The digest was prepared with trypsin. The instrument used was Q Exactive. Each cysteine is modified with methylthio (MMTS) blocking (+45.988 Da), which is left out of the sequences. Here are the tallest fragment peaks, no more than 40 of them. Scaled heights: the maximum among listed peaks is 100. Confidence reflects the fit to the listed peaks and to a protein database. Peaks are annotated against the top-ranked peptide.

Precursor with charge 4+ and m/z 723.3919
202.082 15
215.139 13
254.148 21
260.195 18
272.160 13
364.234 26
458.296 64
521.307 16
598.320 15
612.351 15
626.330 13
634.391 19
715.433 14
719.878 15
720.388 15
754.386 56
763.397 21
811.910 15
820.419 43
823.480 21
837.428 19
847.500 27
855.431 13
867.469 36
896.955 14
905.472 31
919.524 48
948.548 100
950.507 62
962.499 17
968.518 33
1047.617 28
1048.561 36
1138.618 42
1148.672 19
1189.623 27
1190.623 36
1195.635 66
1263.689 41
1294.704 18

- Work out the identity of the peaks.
  m/z 260.195: y2 +LK
m/z 458.296: y4 +PT
m/z 715.433: y6 +KE
m/z 919.524: y8 +GF
m/z 1048.561: y9 +E
m/z 1195.635: y10 +F
m/z 598.320: y10²⁺
m/z 1294.704: y11 +V
m/z 719.878: y13²⁺ +GS
m/z 763.397: y14²⁺ +S
m/z 820.419: y15²⁺ +N
m/z 905.472: y17²⁺ +GI
m/z 1190.623: y22²⁺
m/z 364.234: b3 +LLH
m/z 626.330: b5 +FD
m/z 754.386: b6 +Q
m/z 867.469: b7 +L
m/z 968.518: b8 +T
m/z 1138.618: b10 +LG
m/z 811.910: y15-NH3²⁺
m/z 896.955: y17-NH3²⁺
m/z 950.507: b8-H2O
m/z 202.082: int NS
m/z 215.139: int LT
m/z 254.148: int TLG-H2O
m/z 272.160: int TLG

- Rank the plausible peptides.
  LLHFDQLTLGINSGSVFEGFKEPTLK
ID confidence: almost certain